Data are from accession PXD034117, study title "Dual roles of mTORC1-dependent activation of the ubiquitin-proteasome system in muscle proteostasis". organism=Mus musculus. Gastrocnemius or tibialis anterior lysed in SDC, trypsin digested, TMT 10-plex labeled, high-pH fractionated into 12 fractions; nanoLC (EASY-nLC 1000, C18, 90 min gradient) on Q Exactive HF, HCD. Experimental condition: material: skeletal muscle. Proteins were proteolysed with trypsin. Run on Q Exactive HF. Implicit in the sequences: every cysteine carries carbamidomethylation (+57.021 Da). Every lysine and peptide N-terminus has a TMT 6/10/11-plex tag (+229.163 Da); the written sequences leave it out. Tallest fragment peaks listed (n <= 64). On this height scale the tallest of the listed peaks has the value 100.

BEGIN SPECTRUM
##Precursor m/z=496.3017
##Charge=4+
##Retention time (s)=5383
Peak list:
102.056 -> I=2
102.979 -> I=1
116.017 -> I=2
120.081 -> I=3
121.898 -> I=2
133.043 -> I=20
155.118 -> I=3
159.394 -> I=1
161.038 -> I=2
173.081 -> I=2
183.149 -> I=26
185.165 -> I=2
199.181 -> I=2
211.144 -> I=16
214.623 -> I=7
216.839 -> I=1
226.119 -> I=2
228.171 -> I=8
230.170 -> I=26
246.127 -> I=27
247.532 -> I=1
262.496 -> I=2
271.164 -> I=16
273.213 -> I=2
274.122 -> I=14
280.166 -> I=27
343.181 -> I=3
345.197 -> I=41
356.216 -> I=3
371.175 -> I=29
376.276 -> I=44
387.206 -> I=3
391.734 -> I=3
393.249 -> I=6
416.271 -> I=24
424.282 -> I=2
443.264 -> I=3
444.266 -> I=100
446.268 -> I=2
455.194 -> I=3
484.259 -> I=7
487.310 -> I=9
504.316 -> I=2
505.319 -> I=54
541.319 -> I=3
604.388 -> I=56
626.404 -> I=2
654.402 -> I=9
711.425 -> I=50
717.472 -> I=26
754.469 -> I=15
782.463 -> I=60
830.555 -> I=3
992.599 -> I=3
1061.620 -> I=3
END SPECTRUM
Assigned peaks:
376.276 y1 +K
505.319 y2 +E
604.388 y3 +V
717.472 y4 +I
830.555 y5 +I
345.197 b1 +D
444.266 b2 +V
541.319 b3 +P
654.402 b4 +L
711.425 b5 +G
782.463 b6 +A
992.599 b8 +PL
487.310 y2-H2O
416.271 a2
626.404 a4
754.469 a6
183.149 int. PL-CO
211.144 int. PL
226.119 int. GAP
246.127 int. LC-CO
274.122 int. LC
371.175 int. PLC
387.206 int. LCI
484.259 int. PLCI
102.056 immonium E
133.043 immonium C(cam)
230.170 tag ion
Candidates:
1. DVPLGAPLCIIVEK 99%
PTMs: only the fixed ones | Elemental formula: C85[13C]8H158N18[15N]2O24S | Calculated mass: 1981.1688 Da | Precursor error: +4.5 ppm | Protein: Dihydrolipoyllysine-residue acetyltransferase component of pyruvate dehydrogenase complex, mitochondrial (Dlat, Q8BMF4) | Position in protein: 282-295 | Species: Mus musculus | Observed mass: 1981.178 Da